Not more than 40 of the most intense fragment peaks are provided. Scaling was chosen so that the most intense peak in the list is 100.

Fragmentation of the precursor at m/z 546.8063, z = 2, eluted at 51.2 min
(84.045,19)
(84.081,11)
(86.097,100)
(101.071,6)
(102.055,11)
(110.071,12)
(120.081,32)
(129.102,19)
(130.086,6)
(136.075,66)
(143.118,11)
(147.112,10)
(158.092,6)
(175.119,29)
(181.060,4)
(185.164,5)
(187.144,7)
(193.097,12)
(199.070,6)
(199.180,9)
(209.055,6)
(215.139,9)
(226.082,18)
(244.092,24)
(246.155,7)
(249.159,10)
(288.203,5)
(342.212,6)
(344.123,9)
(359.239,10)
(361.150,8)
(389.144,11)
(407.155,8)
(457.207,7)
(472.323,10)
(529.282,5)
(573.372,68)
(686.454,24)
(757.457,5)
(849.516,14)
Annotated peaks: y(1) = 175.119, y(2) = 246.155, y(3) = 359.239, y(4) = 472.323, y(5) = 573.372, y(6) = 686.454, y(7) = 849.516, b(2) = 244.092, b(3) = 407.155, y(1)-NH3 = 158.092, y(3)-NH3 = 342.212, b(2)-H2O = 226.082, b(3)-H2O = 389.144, a(1) = 102.055, internal-IT-CO = 187.144, internal-IT = 215.139, immonium E-H2O = 84.045, immonium L/I = 86.097, immonium Y = 136.075
Potential peptides:
1. ENYITILAR (high, 99%)
Mods: none
Chemical formula: C49H81N13O15
Theoretical neutral mass: 1091.5975 Da
Bonds covered: 7 of 8
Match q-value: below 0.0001
Protein: Uncharacterized protein (PTTT1_LOCUS4324, A0A8J9WZW6)
Organism: Phaeodactylum tricornutum
Measured neutral mass: 1091.598 Da
Residues the ladder does not order: E1-N2

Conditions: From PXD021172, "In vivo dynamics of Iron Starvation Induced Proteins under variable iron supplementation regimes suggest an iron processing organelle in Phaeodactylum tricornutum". Species: Phaeodactylum tricornutum. Cleaved with trypsin. The instrument used was Q Exactive Plus.